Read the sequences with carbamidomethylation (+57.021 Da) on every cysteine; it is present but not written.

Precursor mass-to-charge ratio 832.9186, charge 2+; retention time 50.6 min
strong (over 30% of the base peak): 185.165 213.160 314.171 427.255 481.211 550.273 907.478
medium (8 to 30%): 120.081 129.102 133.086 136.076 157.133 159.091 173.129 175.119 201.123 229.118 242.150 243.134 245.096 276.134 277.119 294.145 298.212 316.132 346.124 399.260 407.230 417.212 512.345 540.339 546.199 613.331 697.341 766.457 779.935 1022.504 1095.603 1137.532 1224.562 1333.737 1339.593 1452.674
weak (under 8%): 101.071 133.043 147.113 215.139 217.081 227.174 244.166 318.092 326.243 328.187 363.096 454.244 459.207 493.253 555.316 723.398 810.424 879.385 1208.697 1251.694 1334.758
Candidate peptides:
1) IVLDSDDPLFGGFNR, 99%
PTMs: none; Theoretical neutral mass: 1663.8206 Da; Precursor mass error: +1.2 ppm; Explained intensity: 46%; Backbone bonds with an ion: 11 of 14; Neutral mass: 1663.823 Da
Interpreted peaks:
175.12,y1
493.25,y4
550.27,y5
697.34,y6
810.42,y7
907.48,y8
454.24,y8++
1022.50,y9
1137.53,y10
1224.56,y11
1339.59,y12
1452.67,y13
213.16,b2
326.24,b3
185.17,a2
201.12,internal LD-CO
229.12,internal LD
318.09,internal DSD
328.19,internal VLD
120.08,Imm-F

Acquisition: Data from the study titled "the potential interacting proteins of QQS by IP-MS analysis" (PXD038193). The sample was prepared from Arabidopsis thaliana. The study looks for proteins that interact with QQS in Arabidopsis anthers at flower stages 12-15. Anthers from plants overexpressing tagged QQS (35S:QQS-Flag or 35S:QQS-GFP) and from wild type were immunoprecipitated with anti-FLAG or anti-GFP and analysed by MS. Wild type serves as the background control for each tag. Sample details: material: anthers; time: flower stage 12-15; genotype: wild type; extract: anti-FLAG immunoprecipitation. Proteolysis was carried out with trypsin. Fragmentation: HCD; instrument: LTQ.